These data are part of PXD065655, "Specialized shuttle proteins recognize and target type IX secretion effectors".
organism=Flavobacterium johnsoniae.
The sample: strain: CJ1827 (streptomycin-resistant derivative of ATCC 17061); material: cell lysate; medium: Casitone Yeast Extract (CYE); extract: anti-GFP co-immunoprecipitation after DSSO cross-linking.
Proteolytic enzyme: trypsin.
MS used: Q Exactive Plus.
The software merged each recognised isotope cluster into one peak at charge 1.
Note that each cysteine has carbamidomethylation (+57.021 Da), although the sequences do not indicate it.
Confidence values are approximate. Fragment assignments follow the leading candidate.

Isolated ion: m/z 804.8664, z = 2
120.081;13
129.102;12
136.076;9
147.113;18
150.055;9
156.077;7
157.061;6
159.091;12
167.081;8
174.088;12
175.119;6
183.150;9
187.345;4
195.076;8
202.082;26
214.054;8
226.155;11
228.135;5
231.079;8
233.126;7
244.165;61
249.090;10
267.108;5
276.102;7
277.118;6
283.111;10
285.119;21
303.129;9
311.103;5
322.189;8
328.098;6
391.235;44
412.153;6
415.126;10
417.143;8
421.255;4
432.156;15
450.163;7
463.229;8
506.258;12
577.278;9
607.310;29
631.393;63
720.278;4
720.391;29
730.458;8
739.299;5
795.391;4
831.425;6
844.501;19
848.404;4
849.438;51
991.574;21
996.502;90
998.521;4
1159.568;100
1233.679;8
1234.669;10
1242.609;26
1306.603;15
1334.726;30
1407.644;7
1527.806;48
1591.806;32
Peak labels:
120.081: immonium F
129.102: y1-18
136.076: immonium Y
147.113: y1
174.088: a2
202.082: b2
226.155: y2-18
231.079: TM(ox)-18 internal
244.165: y2
249.090: TM(ox) internal
277.118: FE internal
283.111: M(ox)Y-28 internal
285.119: b3-18
303.129: b3
311.103: M(ox)Y internal
391.235: y3
412.153: TM(ox)Y internal
432.156: b4-18
450.163: b4
506.258: y4
607.310: y5
720.391: y6
831.425: y7-18
849.438: y7
996.502: y8
1159.568: y9
1242.609: y10-64
1306.603: y10
1407.644: y11
Sequence: NSTM(ox)YFEITDFPK, 0.99
Mass error: +0.3 ppm
Explained intensity: 62%
Bonds covered: 11 of 12
Source protein: Peptidase M1 membrane alanine aminopeptidase domain-containing protein (SAMN05444388_104142, A0A1M5MDU4)
Location: 697-709
Protein's organism: Flavobacterium johnsoniae
Residues whose order the peaks leave open: N1-S2